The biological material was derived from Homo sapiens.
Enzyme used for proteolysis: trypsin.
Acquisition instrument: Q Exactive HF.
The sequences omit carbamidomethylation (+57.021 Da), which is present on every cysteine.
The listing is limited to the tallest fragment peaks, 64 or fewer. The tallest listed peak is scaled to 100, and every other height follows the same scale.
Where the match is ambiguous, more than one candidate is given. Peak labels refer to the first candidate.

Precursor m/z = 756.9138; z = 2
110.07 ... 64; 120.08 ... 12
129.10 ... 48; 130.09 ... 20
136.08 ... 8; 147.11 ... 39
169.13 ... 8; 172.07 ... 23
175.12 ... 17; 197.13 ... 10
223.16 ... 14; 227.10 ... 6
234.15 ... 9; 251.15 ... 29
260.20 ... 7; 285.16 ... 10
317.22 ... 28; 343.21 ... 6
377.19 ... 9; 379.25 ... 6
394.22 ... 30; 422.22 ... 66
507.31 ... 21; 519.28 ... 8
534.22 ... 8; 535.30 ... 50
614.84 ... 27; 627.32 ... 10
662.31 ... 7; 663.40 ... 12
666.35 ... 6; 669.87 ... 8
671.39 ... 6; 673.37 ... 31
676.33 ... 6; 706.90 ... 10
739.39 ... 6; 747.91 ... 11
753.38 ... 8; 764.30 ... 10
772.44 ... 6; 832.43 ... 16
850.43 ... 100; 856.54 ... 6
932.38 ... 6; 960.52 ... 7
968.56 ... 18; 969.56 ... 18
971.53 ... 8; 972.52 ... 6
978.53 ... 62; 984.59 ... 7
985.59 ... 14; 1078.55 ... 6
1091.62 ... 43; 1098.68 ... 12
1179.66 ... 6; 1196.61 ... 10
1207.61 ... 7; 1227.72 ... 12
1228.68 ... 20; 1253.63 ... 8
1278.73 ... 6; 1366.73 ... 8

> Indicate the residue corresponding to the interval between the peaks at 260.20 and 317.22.
The two peaks differ by 57.02; this matches glycine (G), residue mass 57.02.

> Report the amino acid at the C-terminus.
Lysine, K.

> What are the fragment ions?
147.11 -> y1 | 260.20 -> y2 | 317.22 -> y3 | 519.28 -> y5 | 666.35 -> y6 | 753.38 -> y7 | 377.19 -> y7^2+ | 850.43 -> y8 | 978.53 -> y9 | 1091.62 -> y10 | 1228.68 -> y11 | 614.84 -> y11^2+ | 671.39 -> y12^2+ | 172.07 -> b2 | 285.16 -> b3 | 422.22 -> b4 | 535.30 -> b5 | 663.40 -> b6 | 1196.61 -> b11 | 1253.63 -> b12 | 627.32 -> b12^2+ | 1366.73 -> b13 | 129.10 -> y1-18 | 130.09 -> y1-17 | 832.43 -> y8-18 | 960.52 -> y9-18 | 394.22 -> a4 | 507.31 -> a5 | 747.91 -> parent-18^2+ | 223.16 -> internal IH-28 | 251.15 -> internal IH | 379.25 -> internal HLK | 534.22 -> internal PSFSD | 110.07 -> immonium H | 120.08 -> immonium F

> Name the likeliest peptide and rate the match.
GNIHLKPSFSDGLK - 0.99

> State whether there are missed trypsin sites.
No, none.

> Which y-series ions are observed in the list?
y1, y2, y3, y5, y6, y7, y8, y9, y10, y11 and y12.

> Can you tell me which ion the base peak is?
The peak at m/z 850.43 is y8: the last 8 residues (PSFSDGLK), charge 1+.